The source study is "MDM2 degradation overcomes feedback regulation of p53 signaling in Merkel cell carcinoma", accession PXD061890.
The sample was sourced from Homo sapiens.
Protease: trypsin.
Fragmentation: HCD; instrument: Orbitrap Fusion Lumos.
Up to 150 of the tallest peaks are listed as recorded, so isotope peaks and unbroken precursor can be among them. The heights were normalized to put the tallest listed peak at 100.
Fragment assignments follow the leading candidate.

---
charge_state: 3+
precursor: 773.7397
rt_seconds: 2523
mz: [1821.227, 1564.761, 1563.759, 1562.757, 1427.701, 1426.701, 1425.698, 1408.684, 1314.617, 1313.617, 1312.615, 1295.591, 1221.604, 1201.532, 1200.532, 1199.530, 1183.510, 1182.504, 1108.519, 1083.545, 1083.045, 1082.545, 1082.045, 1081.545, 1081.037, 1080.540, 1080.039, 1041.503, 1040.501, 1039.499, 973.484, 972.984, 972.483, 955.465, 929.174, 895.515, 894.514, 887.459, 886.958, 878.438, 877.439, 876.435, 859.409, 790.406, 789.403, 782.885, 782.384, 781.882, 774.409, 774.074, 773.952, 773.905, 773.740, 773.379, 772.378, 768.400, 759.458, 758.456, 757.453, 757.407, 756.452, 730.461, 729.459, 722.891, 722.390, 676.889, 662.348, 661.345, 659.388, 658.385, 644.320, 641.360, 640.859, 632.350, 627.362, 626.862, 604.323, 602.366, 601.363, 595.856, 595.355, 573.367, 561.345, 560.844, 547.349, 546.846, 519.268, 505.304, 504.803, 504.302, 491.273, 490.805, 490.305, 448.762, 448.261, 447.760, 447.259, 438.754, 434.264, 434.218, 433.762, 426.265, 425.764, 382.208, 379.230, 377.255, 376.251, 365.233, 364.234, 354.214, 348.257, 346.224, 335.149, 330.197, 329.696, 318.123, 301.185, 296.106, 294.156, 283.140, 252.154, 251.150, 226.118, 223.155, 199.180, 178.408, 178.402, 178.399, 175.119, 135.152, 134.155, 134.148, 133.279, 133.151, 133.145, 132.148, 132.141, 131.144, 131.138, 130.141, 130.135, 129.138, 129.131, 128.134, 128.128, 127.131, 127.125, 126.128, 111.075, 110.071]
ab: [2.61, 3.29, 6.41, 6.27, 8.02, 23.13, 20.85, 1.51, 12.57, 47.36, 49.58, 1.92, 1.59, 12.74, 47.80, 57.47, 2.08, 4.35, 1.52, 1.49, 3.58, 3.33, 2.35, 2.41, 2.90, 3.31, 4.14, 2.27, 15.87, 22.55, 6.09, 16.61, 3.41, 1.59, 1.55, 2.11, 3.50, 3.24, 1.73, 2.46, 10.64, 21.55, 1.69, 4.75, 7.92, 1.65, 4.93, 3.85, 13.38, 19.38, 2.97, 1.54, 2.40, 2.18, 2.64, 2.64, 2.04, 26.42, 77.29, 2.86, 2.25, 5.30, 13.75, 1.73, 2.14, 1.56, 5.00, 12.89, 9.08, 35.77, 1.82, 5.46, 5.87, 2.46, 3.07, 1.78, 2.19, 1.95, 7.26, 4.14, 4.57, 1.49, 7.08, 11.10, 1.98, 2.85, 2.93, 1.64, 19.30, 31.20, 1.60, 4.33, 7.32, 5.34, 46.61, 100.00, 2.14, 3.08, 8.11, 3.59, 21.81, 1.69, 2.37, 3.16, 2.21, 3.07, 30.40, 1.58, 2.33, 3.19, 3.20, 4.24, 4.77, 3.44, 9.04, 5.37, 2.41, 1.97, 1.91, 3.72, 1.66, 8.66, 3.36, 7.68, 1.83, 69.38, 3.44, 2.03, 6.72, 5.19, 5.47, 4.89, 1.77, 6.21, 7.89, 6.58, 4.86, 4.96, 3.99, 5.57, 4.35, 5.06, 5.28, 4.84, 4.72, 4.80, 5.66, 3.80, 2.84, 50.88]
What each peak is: 175.12: y1, 335.15: y2, 434.22: y3, 604.32: y5, 661.35: y6, 789.40: y7, 876.44: y8, 1039.50: y9, 1199.53: y10, 1312.62: y11, 1425.70: y12, 1562.76: y13, 781.88: y13^2, 972.48: y17^2, 376.25: b1, 601.36: b3, 658.39: b4, 757.45: b5, 894.51: b6, 447.76: b6^2, 504.30: b7^2, 560.84: b8^2, 640.86: b9^2, 722.39: b10^2, 886.96: b14^2, 318.12: y2-17, 294.16: y5-17^2, 644.32: y6-17, 859.41: y8-17, 1182.50: y10-17, 1295.59: y11-17, 1408.68: y12-17, 438.75: b6-18^2, 632.35: b9-17^2, 348.26: a1, 573.37: a3, 729.46: a5, 773.74: p^3, 223.16: internal HL-28, 226.12: internal PQ, 251.15: internal HL, 283.14: internal PQG, 364.23: internal HLI, 382.21: internal PQGV, 519.27: internal PQGVH, 110.07: imm(H), 126.13: reporter, 127.13: reporter, 127.13: reporter, 128.13: reporter, 128.13: reporter, 129.13: reporter, 129.14: reporter, 130.14: reporter, 130.14: reporter, 131.14: reporter, 131.14: reporter, 132.14: reporter, 132.15: reporter, 133.15: reporter, 133.15: reporter, 134.15: reporter, 134.16: reporter, 135.15: reporter, 111.08: imm(H) isotope, 252.15: internal HL isotope, 377.26: b1 isotope, 448.26: b6^2 isotope, 448.76: b6^2 2nd isotope, 504.80: b7^2 isotope, 505.30: b7^2 2nd isotope, 561.35: b8^2 isotope, 602.37: b3 isotope, 641.36: b9^2 isotope, 659.39: b4 isotope, 662.35: y6 isotope, 722.89: b10^2 isotope, 730.46: a5 isotope, 758.46: b5 isotope, 759.46: b5 2nd isotope, 782.38: y13^2 isotope, 782.89: y13^2 2nd isotope, 790.41: y7 isotope, 877.44: y8 isotope, 878.44: y8 2nd isotope, 887.46: b14^2 isotope, 895.52: b6 isotope, 1040.50: y9 isotope, 1041.50: y9 2nd isotope, 1183.51: y10-17 isotope, 1200.53: y10 isotope, 1201.53: y10 2nd isotope, 1313.62: y11 isotope, 1314.62: y11 2nd isotope, 1426.70: y12 isotope, 1427.70: y12 2nd isotope, 1563.76: y13 isotope, 1564.76: y13 2nd isotope
Candidate sequences:
- [TMTpro]-APQGVHLIC[Carbamidomethyl]YSQGGLVC[Carbamidomethyl]R (prob. 99%)
PTMs: a TMTpro tag on the N-terminus, carbamidomethylation on C9 and carbamidomethylation on C17; Chemical formula: C94[13C]7H164N28[15N]2O28S2; Monoisotopic mass: 2318.1948 Da; Intensity explained: 80%; Protein: Lysosomal thioesterase PPT2 (PPT2, Q9UMR5); Position in protein: 101-118; Taxon: Homo sapiens; Stretches of unproven order: P2-Q3